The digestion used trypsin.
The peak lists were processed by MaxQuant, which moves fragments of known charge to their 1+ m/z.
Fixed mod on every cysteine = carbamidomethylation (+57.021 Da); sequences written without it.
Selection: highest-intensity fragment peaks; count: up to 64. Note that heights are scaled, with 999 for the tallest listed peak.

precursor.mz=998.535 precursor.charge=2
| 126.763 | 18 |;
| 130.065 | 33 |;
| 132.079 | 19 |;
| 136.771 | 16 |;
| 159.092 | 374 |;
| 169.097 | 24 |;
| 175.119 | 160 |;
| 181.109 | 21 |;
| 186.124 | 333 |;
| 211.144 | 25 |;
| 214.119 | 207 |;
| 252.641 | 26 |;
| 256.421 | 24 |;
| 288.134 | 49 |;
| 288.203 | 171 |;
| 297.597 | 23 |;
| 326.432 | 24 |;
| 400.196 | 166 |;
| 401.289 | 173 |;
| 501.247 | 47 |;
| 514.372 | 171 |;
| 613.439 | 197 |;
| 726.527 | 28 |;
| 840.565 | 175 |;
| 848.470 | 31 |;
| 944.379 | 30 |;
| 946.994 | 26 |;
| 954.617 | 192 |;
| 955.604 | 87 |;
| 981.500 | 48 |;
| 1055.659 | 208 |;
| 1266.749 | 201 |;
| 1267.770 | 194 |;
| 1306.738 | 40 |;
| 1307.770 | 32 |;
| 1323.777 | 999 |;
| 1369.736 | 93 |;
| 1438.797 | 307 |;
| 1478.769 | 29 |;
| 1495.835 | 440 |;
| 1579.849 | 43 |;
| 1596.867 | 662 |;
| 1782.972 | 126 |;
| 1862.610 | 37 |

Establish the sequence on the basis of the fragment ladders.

From precursor m/z 998.535 and charge 2+, the neutral mass comes to 1995.055 Da.

y-ion ladder, read starting at the C-terminus, from H2O plus a proton (19.018):
y1 175.119: +156.101 = R
y2 288.203: +113.084 = L/I
y3 401.289: +113.086 = L/I
y4 514.372: +113.083 = L/I
y5 613.439: +99.067 = V
y6 726.527: +113.088 = L/I
y7 840.565: +114.038 = N
y8 954.617: +114.052 = N
y9 1055.659: +101.042 = T
y11 1266.749: +211.090 = possibly N + P
y12 1323.777: +57.028 = G
y13 1438.797: +115.020 = D
y14 1495.835: +57.038 = G
y15 1596.867: +101.032 = T
MH+ exceeds the last y ion by 399.20, corresponding to a gap, left open

b series read N-terminus first; origin at a proton (1.007):
b2 214.119: +213.112 = possibly G + R, or N + V
b3 400.196: +186.077 = W
b4 501.247: +101.051 = T

Result: [213.112]WTGDG[211.090]TNNLVLLLR, incomplete where a mass is shown. L is written for L/I.

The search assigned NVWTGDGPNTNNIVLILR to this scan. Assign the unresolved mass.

213.112 Da is NV, whose residues add up to 213.111.
211.090 Da is PN, whose residues add up to 211.096.
The peptide's calculated mass is 1995.054 Da.

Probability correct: 99%
Explained peaks:
Imm-W 159.092
y1 175.119
a2 186.124
b2 214.119
internal-WT 288.134
y2 288.203
b3 400.196
y3 401.289
b4 501.247
y4 514.372
y5 613.439
y6 726.527
y7 840.565
y8 954.617
y9 1055.659
y11 1266.749
y12-NH3 1306.738
y12 1323.777
y13 1438.797
y14 1495.835
y15-NH3 1579.849
y15 1596.867
y16 1782.972